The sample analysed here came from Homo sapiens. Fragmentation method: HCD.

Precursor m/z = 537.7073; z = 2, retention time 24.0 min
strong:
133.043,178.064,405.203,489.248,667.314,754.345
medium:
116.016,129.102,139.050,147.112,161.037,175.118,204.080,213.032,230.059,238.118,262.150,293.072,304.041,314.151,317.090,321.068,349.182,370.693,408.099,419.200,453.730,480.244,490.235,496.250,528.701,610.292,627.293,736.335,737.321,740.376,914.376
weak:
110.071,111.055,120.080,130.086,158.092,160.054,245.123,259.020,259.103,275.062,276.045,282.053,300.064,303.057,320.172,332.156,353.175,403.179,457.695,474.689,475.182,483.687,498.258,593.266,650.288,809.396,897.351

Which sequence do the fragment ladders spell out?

At charge 2+, a precursor m/z of 537.7073 gives a neutral mass of 1073.400 Da.

y series from the C-terminal end, starting value H2O + H+ (19.018):
y1 175.118: +156.100 = R
y2 262.150: +87.032 = S
y3 349.182: +87.032 = S
y4 496.250: +147.068 = F
y5 610.292: +114.042 = N
y6 667.314: +57.022 = G
y7 754.345: +87.031 = S
y8 914.376: +160.031 = C(+57.02)
Whole peptide (MH+) minus the last y ion: 160.03 = C(+57.02)

b ions read from the N-terminal end; the starting point is a proton (1.007):
b2 321.068: +320.061 = tentatively C(+57.02) + C(+57.02)
b3 408.099: +87.031 = S

The matching peptide is C(+57.02)C(+57.02)SGNFSSR; 1073.402 Da is its calculated mass.

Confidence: 0.99
Peak labels: 754.345 [y7+], 667.314 [y6+], 133.043 [a1+], 349.182 [y3+], 914.376 [y8+], 321.068 [b2+], 528.701 [prec-H2O++], 496.250 [y4+], 175.118 [y1+], 610.292 [y5+], 262.150 [y2+], 736.335 [y7-H2O+], 737.321 [y7-NH3+], 408.099 [b3+], 293.072 [a2+], 650.288 [y6-NH3+], 158.092 [y1-NH3+], 897.351 [y8-NH3+], 457.695 [y8++], 593.266 [y5-NH3+], 259.103 [internal SGN], 120.080 [Imm-F], 303.057 [b2-H2O+], 245.123 [y2-NH3+], 332.156 [y3-NH3+]